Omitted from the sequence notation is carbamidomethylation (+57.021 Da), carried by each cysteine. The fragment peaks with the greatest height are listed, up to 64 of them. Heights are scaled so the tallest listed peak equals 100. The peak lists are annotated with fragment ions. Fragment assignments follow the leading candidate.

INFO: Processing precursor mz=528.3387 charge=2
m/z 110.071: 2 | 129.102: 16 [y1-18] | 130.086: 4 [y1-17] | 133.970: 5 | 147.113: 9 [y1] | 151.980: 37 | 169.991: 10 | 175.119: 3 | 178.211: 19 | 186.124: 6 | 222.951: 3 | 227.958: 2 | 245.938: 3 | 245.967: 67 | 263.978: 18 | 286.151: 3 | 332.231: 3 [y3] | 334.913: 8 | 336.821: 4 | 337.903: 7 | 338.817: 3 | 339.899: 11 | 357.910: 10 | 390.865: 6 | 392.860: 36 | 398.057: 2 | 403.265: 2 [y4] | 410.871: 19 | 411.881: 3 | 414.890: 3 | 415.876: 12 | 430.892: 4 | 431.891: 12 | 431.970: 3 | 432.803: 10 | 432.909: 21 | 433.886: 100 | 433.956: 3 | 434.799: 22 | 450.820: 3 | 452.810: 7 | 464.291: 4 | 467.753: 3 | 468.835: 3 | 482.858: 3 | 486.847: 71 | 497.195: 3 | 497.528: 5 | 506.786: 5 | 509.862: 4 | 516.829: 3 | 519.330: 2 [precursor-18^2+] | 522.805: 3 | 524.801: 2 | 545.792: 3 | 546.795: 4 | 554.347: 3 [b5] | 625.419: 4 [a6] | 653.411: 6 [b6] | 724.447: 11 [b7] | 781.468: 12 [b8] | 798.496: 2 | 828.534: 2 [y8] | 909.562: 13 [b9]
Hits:
- ARVQVVAGKK | probable, 90%
Modified residues: none
Elemental formula: C46H86N16O12
Calculated monoisotopic mass: 1054.6611 Da
Precursor error: +1.6 ppm
Bonds covered: 6 of 9
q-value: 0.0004
Source protein: Cystatin kininogen-type domain-containing protein (KNG1, G7MK69)
Organism: Macaca mulatta
Order not shown by the fragments: A1-R2, V3-V5

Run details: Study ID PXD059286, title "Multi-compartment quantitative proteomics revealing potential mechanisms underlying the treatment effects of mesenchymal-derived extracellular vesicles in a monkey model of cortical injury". The sample originates from Macaca mulatta. The sample: material: depleted plasma; health: cortical injury of primary motor cortex; time: 14 days after injury (before second infusion). For digestion, trypsin was used. Run on Orbitrap Fusion Lumos, fragmented with HCD.